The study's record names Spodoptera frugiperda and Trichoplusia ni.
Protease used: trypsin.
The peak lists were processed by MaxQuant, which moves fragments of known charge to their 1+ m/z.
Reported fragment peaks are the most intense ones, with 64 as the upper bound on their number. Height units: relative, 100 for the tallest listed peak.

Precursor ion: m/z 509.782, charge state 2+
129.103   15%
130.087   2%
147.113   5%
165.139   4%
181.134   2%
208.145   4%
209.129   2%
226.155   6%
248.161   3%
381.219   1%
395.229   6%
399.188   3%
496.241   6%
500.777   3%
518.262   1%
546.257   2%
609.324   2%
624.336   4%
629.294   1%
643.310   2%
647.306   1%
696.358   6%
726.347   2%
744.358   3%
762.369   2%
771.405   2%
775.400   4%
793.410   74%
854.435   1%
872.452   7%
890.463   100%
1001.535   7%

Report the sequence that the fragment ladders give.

The precursor sits at m/z 509.782 with charge 2+, so the neutral mass is 1017.549 Da.

y series from the C-terminal end, starting value H2O + H+ (19.018):
y1 147.113: +128.095 = K
y2 248.161: +101.048 = T
y3 395.229: +147.068 = F
y5 609.324: +214.095 = a gap that may be D + V (this step gives no order)
y6 696.358: +87.034 = S
y7 793.410: +97.052 = P
y8 890.463: +97.053 = P
From the last y ion up to MH+: 128.09 = K

Reading the b ions from the N-terminus, with a proton (1.007) as the start:
b2 226.155: +225.148 = a gap that may be K + P (this step gives no order)
b 624.336: +398.181 = a gap of unknown composition
b 771.405: +147.069 = F
b 872.452: +101.047 = T
Last b ion to whole peptide (MH+, less water): 128.09 = K

Result: KPPS[gap 214.095]FTK, incomplete where a mass is shown.

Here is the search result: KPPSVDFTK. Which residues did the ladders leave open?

214.095 Da is VD, whose residues add up to 214.095.
The peptide's calculated mass is 1017.549 Da.

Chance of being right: 0.99
Ions assigned:
mz,ion
129.103,y1-18
130.087,y1-17
147.113,y1
208.145,b2-18
209.129,b2-17
226.155,b2
248.161,y2
395.229,y3
399.188,int. PSVD
496.241,int. PPSVD
500.777,p-18^2
546.257,int. PSVDF
609.324,y5
624.336,b6
643.310,int. PPSVDF
647.306,int. PSVDFT
696.358,y6
771.405,b7
775.400,y7-18
793.410,y7
854.435,b8-18
872.452,b8
890.463,y8